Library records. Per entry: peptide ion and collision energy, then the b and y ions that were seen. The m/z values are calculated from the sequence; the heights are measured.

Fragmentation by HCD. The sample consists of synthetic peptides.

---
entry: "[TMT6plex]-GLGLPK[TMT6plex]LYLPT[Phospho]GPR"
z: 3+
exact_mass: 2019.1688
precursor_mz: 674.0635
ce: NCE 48
msms:
  175.119: 40  # y1+
  272.172: 16  # y2+
  287.192: 53  # b1+
  329.193: 37  # y3+
  400.276: 34  # b2+
  457.297: 100  # b3+
  512.850: 75  # b6++
  569.392: 49  # b7++
  570.381: 74  # b4+
  650.923: 28  # b8++
  667.434: 3  # b5+
  707.465: 5  # b9++

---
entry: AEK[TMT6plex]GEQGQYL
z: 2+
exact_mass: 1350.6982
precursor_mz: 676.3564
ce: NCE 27
msms:
  132.102: 2  # y1+
  201.087: 3  # b2+
  295.165: 63  # y2+
  372.708: 2  # b5++
  423.224: 5  # y3+
  436.737: 13  # b6++
  465.248: 11  # b7++
  480.245: 7  # y4+
  529.277: 100  # b8++
  558.345: 15  # b3+
  576.317: 2  # y8++
  608.304: 6  # y5+
  610.809: 94  # b9++
  615.366: 5  # b4+
  744.409: 25  # b5+
  794.368: 3  # y7+
  872.468: 35  # b6+
  929.489: 16  # b7+
  1057.548: 42  # b8+

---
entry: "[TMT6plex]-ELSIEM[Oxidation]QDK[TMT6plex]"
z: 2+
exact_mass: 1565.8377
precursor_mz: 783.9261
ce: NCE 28
msms:
  359.213: 40  # b1+
  376.276: 100  # y1+
  472.297: 33  # b2+
  491.303: 12  # y2+
  559.329: 21  # b3+
  604.823: 2  # y8++
  619.361: 10  # y3+
  672.413: 24  # b4+
  766.397: 14  # y4+
  801.456: 28  # b5+
  895.439: 14  # y5+
  948.491: 2  # b6+
  1008.523: 5  # y6+
  1076.550: 3  # b7+
  1095.555: 12  # y7+
  1191.576: 24  # b8+
  1208.639: 7  # y8+

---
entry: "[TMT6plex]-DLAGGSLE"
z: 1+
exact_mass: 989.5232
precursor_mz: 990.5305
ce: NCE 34
msms:
  261.145: 2  # y2+
  345.197: 100  # b1+
  458.281: 56  # b2+
  529.318: 40  # b3+
  586.340: 20  # b4+
  643.361: 19  # b5+
  730.393: 24  # b6+
  843.477: 6  # b7+

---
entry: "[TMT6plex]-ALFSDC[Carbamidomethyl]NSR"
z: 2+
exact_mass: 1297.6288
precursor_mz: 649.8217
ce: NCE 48
msms:
  175.119: 56  # y1+
  262.151: 19  # y2+
  301.207: 100  # b1+
  376.194: 10  # y3+
  414.291: 69  # b2+
  536.225: 55  # y4+
  561.360: 27  # b3+
  648.392: 7  # b4+
  651.252: 3  # y5+
  738.284: 5  # y6+
  763.419: 24  # b5+
  885.352: 4  # y7+
  923.449: 1  # b6+
  998.436: 3  # y8+

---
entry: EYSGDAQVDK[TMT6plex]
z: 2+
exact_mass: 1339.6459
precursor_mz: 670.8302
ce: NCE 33
msms:
  293.113: 12  # b2+
  376.276: 49  # y1+
  380.145: 3  # b3+
  491.303: 100  # y2+
  524.777: 4  # y8++
  552.194: 3  # b5+
  590.371: 90  # y3+
  623.231: 5  # b6+
  718.430: 46  # y4+
  751.289: 2  # b7+
  789.467: 34  # y5+
  904.494: 8  # y6+
  961.515: 14  # y7+
  1048.547: 15  # y8+

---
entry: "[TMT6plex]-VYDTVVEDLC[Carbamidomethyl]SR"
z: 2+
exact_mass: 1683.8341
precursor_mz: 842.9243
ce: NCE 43
msms:
  175.119: 35  # y1+
  262.151: 16  # y2+
  329.239: 52  # b1+
  422.182: 10  # y3+
  492.302: 16  # b2+
  535.266: 100  # y4+
  607.329: 59  # b3+
  650.293: 20  # y5+
  708.377: 37  # b4+
  779.335: 3  # y6+
  807.445: 33  # b5+
  878.404: 8  # y7+
  906.513: 8  # b6+
  977.472: 5  # y8+
  1035.556: 3  # b7+
  1078.520: 20  # y9+
  1150.583: 13  # b8+
  1193.547: 5  # y10+
  1356.610: 10  # y11+
  1510.730: 3  # b11+

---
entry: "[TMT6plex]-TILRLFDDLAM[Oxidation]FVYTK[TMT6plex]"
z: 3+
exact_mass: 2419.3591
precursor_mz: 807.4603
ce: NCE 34
msms:
  320.697: 2  # y3++
  331.218: 3  # b1+
  357.247: 6  # b4++
  376.276: 34  # y1+
  444.302: 3  # b2+
  477.323: 36  # y2+
  487.323: 3  # b6++
  544.837: 63  # b7++
  557.386: 3  # b3+
  602.350: 100  # b8++
  640.387: 87  # y3+
  658.892: 17  # b9++
  694.411: 38  # b10++
  739.455: 34  # y4+
  767.929: 42  # b11++
  841.463: 27  # b12++
  886.524: 20  # y5+
  890.997: 21  # b13++
  972.529: 5  # b14++
  1033.559: 5  # y6+
  1045.582: 3  # y15++
  1088.667: 4  # b7+
  1203.693: 4  # b8+
  1217.680: 5  # y8+
  1332.707: 3  # y9+
  1387.815: 2  # b10+

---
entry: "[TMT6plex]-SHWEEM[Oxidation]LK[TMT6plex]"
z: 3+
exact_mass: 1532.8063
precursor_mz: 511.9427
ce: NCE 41
msms:
  227.634: 6  # b2++
  317.202: 30  # b1+
  320.674: 21  # b3++
  376.276: 50  # y1+
  385.195: 21  # b4++
  449.716: 10  # b5++
  454.261: 100  # b2+
  489.360: 32  # y2+
  636.395: 3  # y3+
  640.340: 13  # b3+
  765.438: 2  # y4+
  769.383: 6  # b4+
  898.426: 3  # b5+

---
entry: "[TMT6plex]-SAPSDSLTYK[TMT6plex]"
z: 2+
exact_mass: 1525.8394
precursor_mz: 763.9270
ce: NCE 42
msms:
  317.202: 100  # b1+
  376.276: 62  # y1+
  388.239: 66  # b2+
  485.292: 4  # b3+
  539.339: 33  # y2+
  572.324: 4  # b4+
  640.387: 33  # y3+
  687.351: 56  # b5+
  753.471: 10  # y4+
  774.383: 24  # b6+
  840.503: 21  # y5+
  887.467: 13  # b7+
  955.530: 5  # y6+
  988.515: 8  # b8+
  1042.562: 5  # y7+
  1139.615: 17  # y8+
  1210.652: 4  # y9+

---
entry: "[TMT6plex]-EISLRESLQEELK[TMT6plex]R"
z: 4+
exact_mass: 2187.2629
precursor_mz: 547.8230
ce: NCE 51
msms:
  175.119: 78  # y1+
  266.692: 3  # y2++
  323.234: 11  # y3++
  359.213: 100  # b1+
  387.755: 9  # y4++
  414.761: 11  # b5++
  452.277: 2  # y5++
  472.297: 49  # b2+
  479.282: 9  # b6++
  516.306: 3  # y6++
  522.798: 24  # b7++
  559.329: 65  # b3+
  572.848: 4  # y7++
  579.340: 9  # b8++
  616.364: 7  # y8++
  643.369: 12  # b9++
  672.413: 16  # b4+
  680.885: 4  # y9++
  707.891: 7  # b10++
  758.936: 4  # y10++
  772.412: 6  # b11++
  828.954: 1  # b12++
  903.546: 3  # y5+
  1031.605: 3  # y6+

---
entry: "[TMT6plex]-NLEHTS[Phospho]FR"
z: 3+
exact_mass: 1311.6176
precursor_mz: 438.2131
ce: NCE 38
msms:
  175.119: 34  # y1+
  322.187: 19  # y2+
  344.213: 100  # b1+
  362.203: 13  # b4++
  412.727: 1  # b5++
  457.297: 72  # b2+
  586.340: 73  # b3+
  723.399: 1  # b4+

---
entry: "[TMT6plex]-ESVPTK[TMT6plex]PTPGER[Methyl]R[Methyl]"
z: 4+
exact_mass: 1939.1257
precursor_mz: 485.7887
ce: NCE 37
msms:
  180.129: 43  # y2++
  189.135: 45  # y1+
  244.651: 2  # y3++
  359.213: 16  # b1+
  359.251: 4  # y2+
  399.913: 2  # y8+++
  420.738: 29  # y7++
  433.596: 2  # y9+++
  446.245: 62  # b2+
  465.947: 36  # y10+++
  498.970: 6  # y11+++
  527.981: 11  # y12+++
  545.313: 87  # b3+
  550.839: 100  # b6++
  584.673: 7  # b12+++
  599.366: 6  # y8++
  642.368: 23  # y5+
  649.891: 21  # y9++
  698.416: 32  # y10++
  726.927: 2  # b10++
  743.414: 9  # y6+
  747.951: 2  # y11++
  791.448: 12  # b11++
  840.469: 11  # y7+